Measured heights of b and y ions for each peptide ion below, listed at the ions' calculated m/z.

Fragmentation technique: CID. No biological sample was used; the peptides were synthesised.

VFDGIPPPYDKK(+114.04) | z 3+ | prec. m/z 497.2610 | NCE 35
195.129:10 <y2²⁺>;
247.144:60 <b2>;
362.171:30 <b3>;
382.701:10 <y5²⁺>;
389.251:30 <y2>;
419.193:30 <b4>;
431.227:70 <y6²⁺>;
479.753:1000 <y7²⁺>;
504.278:80 <y3>;
532.277:230 <b5>;
564.806:20 <y9²⁺>;
622.320:200 <y10²⁺>;
629.329:100 <b6>;
667.341:40 <y4>;
695.854:40 <y11²⁺>;
726.382:10 <b7>;
764.394:130 <y5>;
861.446:50 <y6>;
958.499:20 <y7>

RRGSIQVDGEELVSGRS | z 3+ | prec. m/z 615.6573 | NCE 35
349.706:50 <b6²⁺>;
370.231:10 <b3>;
399.241:40 <b7²⁺>;
406.204:40 <y4>;
457.263:1000 <b4>;
485.265:40 <b9²⁺>;
505.273:70 <y5>;
524.749:10 <y10²⁺>;
549.786:100 <b10²⁺>;
574.283:20 <y11²⁺>;
670.849:50 <b12²⁺>;
694.854:10 <y13²⁺>;
720.384:60 <b13²⁺>;
747.400:70 <y7>;
763.900:20 <b14²⁺>;
792.410:30 <b15²⁺>;
876.442:10 <y8>;
933.464:350 <y9>;
1048.491:20 <y10>

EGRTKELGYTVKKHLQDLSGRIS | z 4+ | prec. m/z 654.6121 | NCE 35
260.148:11 <y5²⁺>;
286.661:11 <b5²⁺>;
343.172:54 <b3>;
351.182:54 <b6²⁺>;
374.203:11 <y7²⁺>;
375.235:43 <y3>;
375.872:32 <y10³⁺>;
379.196:21 <b10³⁺>;
407.725:108 <b7²⁺>;
412.219:11 <b11³⁺>;
418.570:32 <y11³⁺>;
432.257:194 <y4>;
436.235:65 <b8²⁺>;
444.220:75 <b4>;
454.917:32 <b12³⁺>;
461.269:65 <y12³⁺>;
494.775:290 <y9²⁺>;
497.616:65 <b13³⁺>;
517.767:129 <b9²⁺>;
519.289:699 <y5>;
527.974:204 <y14³⁺>;
543.302:75 <b14³⁺>;
563.304:484 <y10²⁺>;
568.291:118 <b10²⁺>;
572.315:312 <b5>;
580.997:505 <b15³⁺>;
582.328:301 <y15³⁺>;
601.336:419 <y16³⁺>;
617.825:860 <b11²⁺>;
623.683:709 <b16³⁺>;
627.352:462 <y11²⁺>;
632.373:764 <y6>;
639.030:548 <y17³⁺>;
662.025:140 <b17³⁺>;
681.872:280 <b12²⁺>;
691.399:624 <y12²⁺>;
699.720:419 <b18³⁺>;
701.358:323 <b6>;
724.743:75 <y19³⁺>;
728.731:194 <b19³⁺>;
740.933:355 <y13²⁺>;
745.920:333 <b13²⁺>;
747.400:946 <y7>;
758.425:97 <y20³⁺>;
791.457:1000 <y14²⁺>;
799.771:43 <b21³⁺>;
810.459:43 <y21³⁺>;
814.442:258 <b7>;
829.466:129 <y22³⁺>;
837.466:97 <b22³⁺>;
871.463:419 <b8>;
872.989:419 <y15²⁺>;
875.458:505 <y8>;
901.500:656 <y16²⁺>;
935.021:43 <b16²⁺>;
958.042:54 <y17²⁺>;
988.542:226 <y9>;
992.534:43 <b17²⁺>;
1022.563:32 <y18²⁺>;
1034.526:118 <b9>;
1125.601:237 <y10>;
1135.574:21 <b10>;
1234.643:54 <b11>;
1253.696:43 <y11>;
1362.738:21 <b12>

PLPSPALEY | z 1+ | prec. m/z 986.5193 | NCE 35
395.229:30 <b4>;
424.208:10 <y3>;
492.282:30 <b5>;
563.319:40 <b6>;
592.298:500 <y5>;
676.403:160 <b7>;
679.330:20 <y6>;
776.383:1000 <y7>;
805.445:460 <b8>;
889.467:50 <y8>

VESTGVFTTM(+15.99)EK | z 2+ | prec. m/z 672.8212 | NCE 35
229.118:192 <b2>;
276.155:64 <y2>;
316.150:64 <b3>;
386.681:21 <y6²⁺>;
417.198:43 <b4>;
423.191:149 <y3>;
464.726:43 <y8²⁺>;
474.219:85 <b5>;
515.250:64 <y9²⁺>;
524.238:149 <y4>;
558.766:468 <y10²⁺>;
573.288:362 <b6>;
623.287:255 <y11²⁺>;
625.286:447 <y5>;
720.356:85 <b7>;
772.355:1000 <y6>;
821.404:64 <b8>;
871.423:255 <y7>;
922.452:21 <b9>;
928.444:277 <y8>;
1029.492:170 <y9>;
1069.487:85 <b10>;
1116.524:660 <y10>;
1198.530:128 <b11>

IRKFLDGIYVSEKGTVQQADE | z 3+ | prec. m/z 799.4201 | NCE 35
263.087:40 <y2>;
334.124:30 <y3>;
387.237:20 <b6²⁺>;
462.183:70 <y4>;
472.290:40 <b8²⁺>;
545.356:20 <b4>;
553.821:90 <b9²⁺>;
590.242:180 <y5>;
596.278:20 <y11²⁺>;
603.356:130 <b10²⁺>;
645.812:50 <y12²⁺>;
646.872:40 <b11²⁺>;
658.440:30 <b5>;
689.310:70 <y6>;
711.393:60 <b12²⁺>;
727.344:40 <y13²⁺>;
773.467:90 <b6>;
775.440:240 <b13²⁺>;
790.358:10 <y7>;
803.951:10 <b14²⁺>;
812.397:10 <y15²⁺>;
830.488:20 <b7>;
847.379:70 <y8>;
854.475:190 <b15²⁺>;
904.009:1000 <b16²⁺>;
943.572:60 <b8>;
968.039:730 <b17²⁺>;
975.474:50 <y9>;
1032.068:470 <b18²⁺>;
1067.586:510 <b19²⁺>;
1104.517:40 <y10>;
1106.636:30 <b9>;
1125.100:130 <b20²⁺>;
1191.549:90 <y11>;
1205.704:30 <b10>;
1290.617:20 <y12>;
1453.681:10 <y13>